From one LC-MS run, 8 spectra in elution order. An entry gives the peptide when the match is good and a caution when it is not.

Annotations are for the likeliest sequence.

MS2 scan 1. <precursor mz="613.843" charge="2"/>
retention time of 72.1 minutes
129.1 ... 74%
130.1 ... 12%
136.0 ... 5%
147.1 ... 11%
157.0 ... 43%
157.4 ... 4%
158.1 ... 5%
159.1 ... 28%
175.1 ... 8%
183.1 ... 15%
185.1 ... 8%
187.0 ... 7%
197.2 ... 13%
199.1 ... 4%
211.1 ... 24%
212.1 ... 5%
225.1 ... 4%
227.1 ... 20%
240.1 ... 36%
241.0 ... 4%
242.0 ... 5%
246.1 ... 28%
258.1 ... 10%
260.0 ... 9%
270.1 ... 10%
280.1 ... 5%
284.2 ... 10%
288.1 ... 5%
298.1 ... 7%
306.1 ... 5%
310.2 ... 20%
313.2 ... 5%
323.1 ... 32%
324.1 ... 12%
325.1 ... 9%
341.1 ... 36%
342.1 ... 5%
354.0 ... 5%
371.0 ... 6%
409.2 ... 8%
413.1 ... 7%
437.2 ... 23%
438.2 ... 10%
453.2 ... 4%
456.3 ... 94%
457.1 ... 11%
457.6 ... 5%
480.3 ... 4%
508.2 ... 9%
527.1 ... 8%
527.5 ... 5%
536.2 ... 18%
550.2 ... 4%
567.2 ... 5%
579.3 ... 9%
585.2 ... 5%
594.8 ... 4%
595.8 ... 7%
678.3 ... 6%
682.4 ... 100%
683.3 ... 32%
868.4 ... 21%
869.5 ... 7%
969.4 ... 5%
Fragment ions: 682.4 -> y6+, 456.3 -> y4+, 129.1 -> a1+, 157.0 -> b1+, 341.1 -> b3-H2O+ or y3-H2O+, 240.1 -> b2-H2O+, 683.3 -> y6+ isotope, 246.1 -> y2+, 159.1 -> immonium W, 868.4 -> y7+, 536.2 -> y9++, 147.1 -> y1+, 457.1 -> y4+ isotope, 284.2 -> y5-H2O++, 258.1 -> b2+, 869.5 -> y7+ isotope, 969.4 -> y8+, 567.2 -> y5-H2O+
Suggested sequence: [+43.0058]-ITTWPEPIVK
Probability correct: 90%
Bond coverage: 7 of 9
Neutral mass: 1225.671 Da

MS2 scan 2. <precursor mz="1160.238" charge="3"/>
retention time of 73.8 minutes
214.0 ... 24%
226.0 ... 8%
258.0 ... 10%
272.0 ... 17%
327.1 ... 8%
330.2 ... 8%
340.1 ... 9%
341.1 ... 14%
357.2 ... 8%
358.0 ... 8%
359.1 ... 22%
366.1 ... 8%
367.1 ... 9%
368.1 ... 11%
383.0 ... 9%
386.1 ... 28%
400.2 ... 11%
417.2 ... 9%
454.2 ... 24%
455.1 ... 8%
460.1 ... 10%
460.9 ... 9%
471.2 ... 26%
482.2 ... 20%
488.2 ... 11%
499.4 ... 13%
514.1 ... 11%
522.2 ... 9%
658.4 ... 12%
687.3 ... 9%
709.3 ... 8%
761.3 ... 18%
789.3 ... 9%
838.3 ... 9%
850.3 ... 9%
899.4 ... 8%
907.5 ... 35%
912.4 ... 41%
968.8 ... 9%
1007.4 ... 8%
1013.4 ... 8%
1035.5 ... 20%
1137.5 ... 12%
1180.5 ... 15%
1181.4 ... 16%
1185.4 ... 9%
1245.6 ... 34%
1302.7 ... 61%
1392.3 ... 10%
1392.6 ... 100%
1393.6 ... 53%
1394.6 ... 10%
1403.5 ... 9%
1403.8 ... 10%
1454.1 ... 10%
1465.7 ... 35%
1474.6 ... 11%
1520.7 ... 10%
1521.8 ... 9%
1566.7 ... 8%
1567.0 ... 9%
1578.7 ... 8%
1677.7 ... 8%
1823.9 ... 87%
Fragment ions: 1392.6 -> y12+, 1393.6 -> y12+ isotope, 912.4 -> a8+, 471.2 -> b8++ or y4-NH3+, 214.0 -> b2-H2O+, 1180.5 -> y10+, 658.4 -> y6+, 1474.6 -> b12+, 488.2 -> y4+, 1454.1 -> y25++, 1520.7 -> y13+, 460.1 -> b4+, 1403.5 -> y24++, 1521.8 -> y13+ isotope, 357.2 -> y3-H2O+, 1007.4 -> y26+++, 327.1 -> b3-H2O+, 330.2 -> y6++
Suggested sequence: [+43.0058]-TSIDLTHEENQYSIGNLKPDTEYEVALISR
Probability correct: 35%
Neutral mass: 3477.692 Da

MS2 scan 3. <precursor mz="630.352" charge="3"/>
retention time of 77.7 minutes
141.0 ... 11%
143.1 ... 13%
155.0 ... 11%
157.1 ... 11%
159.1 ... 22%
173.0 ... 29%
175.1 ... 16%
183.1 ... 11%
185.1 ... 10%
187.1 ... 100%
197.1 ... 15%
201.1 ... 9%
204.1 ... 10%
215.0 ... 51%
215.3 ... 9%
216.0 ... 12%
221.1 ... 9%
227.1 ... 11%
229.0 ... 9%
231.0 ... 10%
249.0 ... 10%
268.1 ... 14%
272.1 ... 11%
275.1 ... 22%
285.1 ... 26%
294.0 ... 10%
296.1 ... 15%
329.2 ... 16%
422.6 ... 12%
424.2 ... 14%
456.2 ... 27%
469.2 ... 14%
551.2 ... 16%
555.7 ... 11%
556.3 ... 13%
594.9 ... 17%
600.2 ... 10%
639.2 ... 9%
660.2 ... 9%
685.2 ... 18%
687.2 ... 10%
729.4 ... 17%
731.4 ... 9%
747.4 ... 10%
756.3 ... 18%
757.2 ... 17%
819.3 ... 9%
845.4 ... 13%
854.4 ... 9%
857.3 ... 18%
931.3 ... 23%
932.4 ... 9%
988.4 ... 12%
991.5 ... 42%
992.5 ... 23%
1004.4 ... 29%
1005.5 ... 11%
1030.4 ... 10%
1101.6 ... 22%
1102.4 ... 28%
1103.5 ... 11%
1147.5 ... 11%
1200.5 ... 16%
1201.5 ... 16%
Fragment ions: 215.0 -> y4++ or y2-NH3+, 173.0 -> b1+, 729.4 -> y14++, 329.2 -> y3+, 175.1 -> y1+, 556.3 -> y5+, 157.1 -> y1-H2O+, 1147.5 -> y11+, 854.4 -> y8+, 731.4 -> b13++
Suggested sequence: [+43.0058]-EFLPIVGHVQVAQVPGR
Probability correct: 40%
Neutral mass: 1888.034 Da

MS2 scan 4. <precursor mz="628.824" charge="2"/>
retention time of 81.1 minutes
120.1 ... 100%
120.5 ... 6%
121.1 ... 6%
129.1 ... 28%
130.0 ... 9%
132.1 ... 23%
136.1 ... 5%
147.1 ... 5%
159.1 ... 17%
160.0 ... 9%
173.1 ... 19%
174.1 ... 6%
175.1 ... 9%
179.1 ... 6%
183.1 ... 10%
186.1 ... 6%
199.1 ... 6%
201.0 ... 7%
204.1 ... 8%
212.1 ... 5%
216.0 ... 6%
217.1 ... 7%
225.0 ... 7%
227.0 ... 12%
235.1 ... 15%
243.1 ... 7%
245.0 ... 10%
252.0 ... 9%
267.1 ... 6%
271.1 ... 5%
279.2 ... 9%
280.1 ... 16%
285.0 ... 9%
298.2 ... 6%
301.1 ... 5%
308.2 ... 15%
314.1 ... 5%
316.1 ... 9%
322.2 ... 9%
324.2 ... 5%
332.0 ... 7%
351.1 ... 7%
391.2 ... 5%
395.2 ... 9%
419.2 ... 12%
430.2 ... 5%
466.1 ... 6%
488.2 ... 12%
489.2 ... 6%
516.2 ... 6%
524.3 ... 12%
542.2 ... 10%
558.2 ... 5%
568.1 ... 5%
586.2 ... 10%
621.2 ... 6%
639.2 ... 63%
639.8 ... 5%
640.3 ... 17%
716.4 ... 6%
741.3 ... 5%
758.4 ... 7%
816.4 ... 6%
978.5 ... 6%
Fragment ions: 120.1 -> immonium F, 132.1 -> y1+, 227.0 -> b2+, 419.2 -> b4-H2O+, 322.2 -> b3-H2O+, 279.2 -> y2+, 516.2 -> b5-H2O+, 199.1 -> a2+, 716.4 -> b7-H2O+, 978.5 -> b9+
Suggested sequence: EPLPPLSEDFL
Probability correct: 50%
Neutral mass: 1255.633 Da

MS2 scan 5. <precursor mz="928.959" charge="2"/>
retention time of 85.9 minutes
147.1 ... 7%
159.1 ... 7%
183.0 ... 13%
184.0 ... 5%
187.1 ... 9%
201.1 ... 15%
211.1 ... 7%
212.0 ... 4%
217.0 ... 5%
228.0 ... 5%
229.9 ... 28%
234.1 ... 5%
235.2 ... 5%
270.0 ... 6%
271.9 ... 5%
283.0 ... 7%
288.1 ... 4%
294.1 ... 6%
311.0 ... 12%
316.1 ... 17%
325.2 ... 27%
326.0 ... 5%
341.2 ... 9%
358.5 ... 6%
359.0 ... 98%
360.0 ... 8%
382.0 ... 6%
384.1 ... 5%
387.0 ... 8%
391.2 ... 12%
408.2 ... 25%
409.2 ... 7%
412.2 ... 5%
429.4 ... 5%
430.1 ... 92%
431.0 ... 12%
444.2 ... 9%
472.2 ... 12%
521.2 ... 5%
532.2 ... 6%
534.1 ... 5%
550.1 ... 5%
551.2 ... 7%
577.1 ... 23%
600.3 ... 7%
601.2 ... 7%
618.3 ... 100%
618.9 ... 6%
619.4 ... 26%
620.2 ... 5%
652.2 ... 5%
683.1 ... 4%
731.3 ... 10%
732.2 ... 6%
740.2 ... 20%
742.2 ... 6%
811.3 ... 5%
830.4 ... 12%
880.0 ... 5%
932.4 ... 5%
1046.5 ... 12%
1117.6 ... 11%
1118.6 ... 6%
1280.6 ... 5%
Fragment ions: 618.3 -> y5+, 359.0 -> b3+, 430.1 -> b4+, 229.9 -> b2+, 408.2 -> y3+, 577.1 -> b5+, 740.2 -> b6+, 1046.5 -> y9+, 431.0 -> b4+ isotope, 391.2 -> y3-NH3+, 830.4 -> y7+, 1117.6 -> y10+, 731.3 -> y6+, 341.2 -> b3-H2O+, 360.0 -> b3+ isotope, 601.2 -> y5-NH3+, 600.3 -> y5-H2O+, 147.1 -> y1+, 159.1 -> b1+, 409.2 -> y3+ isotope, 294.1 -> y2+, 1118.6 -> y10+ isotope, 732.2 -> y6+ isotope, 1280.6 -> y11+, 412.2 -> b4-H2O+, 811.3 -> b7+, 521.2 -> y4+
Suggested sequence: [+43.0058]-DAEAFYASEVLPINFK
Probability correct: 90%
Bond coverage: 14 of 15
Neutral mass: 1855.903 Da

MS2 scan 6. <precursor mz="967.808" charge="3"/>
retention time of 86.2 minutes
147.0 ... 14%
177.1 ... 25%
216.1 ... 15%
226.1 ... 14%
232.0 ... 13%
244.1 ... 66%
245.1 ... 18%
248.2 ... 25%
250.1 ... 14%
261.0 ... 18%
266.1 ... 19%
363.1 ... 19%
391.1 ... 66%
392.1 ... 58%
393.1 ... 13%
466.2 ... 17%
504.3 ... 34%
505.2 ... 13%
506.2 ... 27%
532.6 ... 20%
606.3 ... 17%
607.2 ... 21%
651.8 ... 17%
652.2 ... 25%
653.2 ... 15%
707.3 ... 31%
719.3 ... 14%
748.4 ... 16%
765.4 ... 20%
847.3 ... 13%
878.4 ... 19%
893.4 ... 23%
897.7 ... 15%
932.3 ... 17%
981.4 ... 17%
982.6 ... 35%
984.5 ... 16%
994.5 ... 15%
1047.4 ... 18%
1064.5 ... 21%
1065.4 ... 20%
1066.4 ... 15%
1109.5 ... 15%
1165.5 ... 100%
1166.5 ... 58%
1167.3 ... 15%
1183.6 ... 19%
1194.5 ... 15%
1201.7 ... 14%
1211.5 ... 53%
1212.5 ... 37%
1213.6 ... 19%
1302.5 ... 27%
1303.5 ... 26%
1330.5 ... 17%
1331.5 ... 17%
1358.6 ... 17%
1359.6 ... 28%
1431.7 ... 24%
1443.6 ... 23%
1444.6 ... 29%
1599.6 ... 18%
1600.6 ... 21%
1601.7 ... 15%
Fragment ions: 1165.5 -> y11+, 392.1 -> y3+, 1166.5 -> y11+ isotope, 1211.5 -> b9+, 1212.5 -> b9+ isotope, 707.3 -> b5+, 1302.5 -> y12+, 1303.5 -> y12+ isotope, 652.2 -> y5+, 177.1 -> a1+, 893.4 -> y8+, 1064.5 -> b8+, 1600.6 -> b12+ isotope, 532.6 -> b8++, 765.4 -> y6+, 1183.6 -> a9+, 1599.6 -> b12+, 1047.4 -> b8-NH3+, 651.8 -> y12++, 606.3 -> b9++, 1358.6 -> b10+, 748.4 -> y6-NH3+, 1194.5 -> b9-NH3+, 897.7 -> b14++, 994.5 -> y9+, 393.1 -> y3+ isotope, 232.0 -> y2+
Suggested sequence: [+57.0215]-FC[+57.0215]ADRPFLFFIQHGNTGAILFC[+57.0215]GR
Probability correct: 35%
Competing matches: FC[+57.0215]AD[+57.0215]RPFLFFIQHGNTGAILFC[+57.0215]GR [20%]
The peaks do not settle the modification site.
Neutral mass: 2900.402 Da

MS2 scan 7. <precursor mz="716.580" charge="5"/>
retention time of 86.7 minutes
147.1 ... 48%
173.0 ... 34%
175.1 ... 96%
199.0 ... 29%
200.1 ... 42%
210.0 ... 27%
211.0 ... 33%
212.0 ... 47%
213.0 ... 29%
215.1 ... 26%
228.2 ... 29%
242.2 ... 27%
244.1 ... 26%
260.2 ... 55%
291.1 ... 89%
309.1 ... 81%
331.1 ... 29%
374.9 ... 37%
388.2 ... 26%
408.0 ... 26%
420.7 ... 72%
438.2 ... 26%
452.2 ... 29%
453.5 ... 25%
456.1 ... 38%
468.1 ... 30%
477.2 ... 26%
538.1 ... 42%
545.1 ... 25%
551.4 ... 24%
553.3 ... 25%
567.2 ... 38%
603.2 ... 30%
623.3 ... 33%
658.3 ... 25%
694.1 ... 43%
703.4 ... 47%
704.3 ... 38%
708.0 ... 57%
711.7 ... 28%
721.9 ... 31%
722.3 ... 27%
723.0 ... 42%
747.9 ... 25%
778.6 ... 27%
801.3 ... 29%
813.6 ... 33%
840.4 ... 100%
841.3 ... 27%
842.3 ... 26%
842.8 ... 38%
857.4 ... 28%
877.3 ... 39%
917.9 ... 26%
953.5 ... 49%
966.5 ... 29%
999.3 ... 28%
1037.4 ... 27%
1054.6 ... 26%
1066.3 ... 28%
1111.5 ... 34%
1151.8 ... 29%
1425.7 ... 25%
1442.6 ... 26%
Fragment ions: 840.4 -> y7+, 420.7 -> y7++, 260.2 -> y2+, 953.5 -> y8+, 147.1 -> y1+, 703.4 -> y6+, 567.2 -> b5+, 1111.5 -> y20++, 623.3 -> b11++, 211.0 -> b2+, 721.9 -> y13++, 242.2 -> y2-H2O+, 841.3 -> y7+ isotope, 778.6 -> y14++, 244.1 -> y4++, 1442.6 -> y13+, 477.2 -> y8++, 438.2 -> b4+, 1425.7 -> y13-NH3+
Suggested sequence: LPNLEALHQVEIELSEHALTTDTAIHTDNLLK
Probability correct: 90%
Bond coverage: 13 of 31
Neutral mass: 3577.864 Da

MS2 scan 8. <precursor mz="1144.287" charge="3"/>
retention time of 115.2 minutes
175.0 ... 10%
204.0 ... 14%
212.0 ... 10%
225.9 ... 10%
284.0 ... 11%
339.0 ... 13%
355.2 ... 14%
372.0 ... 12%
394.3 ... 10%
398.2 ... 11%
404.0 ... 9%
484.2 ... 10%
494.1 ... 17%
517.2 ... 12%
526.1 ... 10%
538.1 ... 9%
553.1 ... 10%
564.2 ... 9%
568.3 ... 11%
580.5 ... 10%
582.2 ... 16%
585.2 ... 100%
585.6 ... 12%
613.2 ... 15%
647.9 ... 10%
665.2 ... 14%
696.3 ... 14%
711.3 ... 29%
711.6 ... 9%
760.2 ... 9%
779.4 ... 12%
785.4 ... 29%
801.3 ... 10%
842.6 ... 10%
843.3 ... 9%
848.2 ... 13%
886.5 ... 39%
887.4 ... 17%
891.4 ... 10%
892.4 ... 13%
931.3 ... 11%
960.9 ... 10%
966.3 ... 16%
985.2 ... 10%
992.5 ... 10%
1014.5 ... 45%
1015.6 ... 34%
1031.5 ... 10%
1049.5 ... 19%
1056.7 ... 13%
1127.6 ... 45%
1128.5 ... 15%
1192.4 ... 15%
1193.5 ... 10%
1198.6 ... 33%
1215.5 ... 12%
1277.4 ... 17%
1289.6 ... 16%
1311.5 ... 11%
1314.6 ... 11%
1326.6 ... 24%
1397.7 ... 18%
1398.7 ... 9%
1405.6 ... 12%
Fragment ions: 585.2 -> y5+, 1014.5 -> y9+, 1127.6 -> y10+, 886.5 -> y8+, 1015.6 -> y9+ isotope, 1198.6 -> y11+, 785.4 -> y7+, 711.3 -> b7+, 1326.6 -> y12+, 1049.5 -> b10+, 1397.7 -> y13+, 887.4 -> y8+ isotope, 582.2 -> b6+, 1128.5 -> y10+ isotope, 372.0 -> b4+, 1405.6 -> b13+, 1314.6 -> b25-H2O++, 568.3 -> y5-NH3+, 960.9 -> b18++, 1031.5 -> b10-H2O+, 175.0 -> y1+, 1398.7 -> y13+ isotope, 564.2 -> b6-H2O+ or y10++
Suggested sequence: AQN[+0.9840]GPLEPQILQDTLTLSLAQALQTSLPEALR
Probability correct: 70%
Competing matches: AQ[+0.9840]NGPLEPQILQDTLTLSLAQALQTSLPEALR [20%]
The peaks do not settle the modification site.
Neutral mass: 3429.839 Da

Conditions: Proteins were proteolysed with trypsin. Peptide fragmentation: HCD. Fragments were measured at unit resolution, so match them within 0.5 m/z.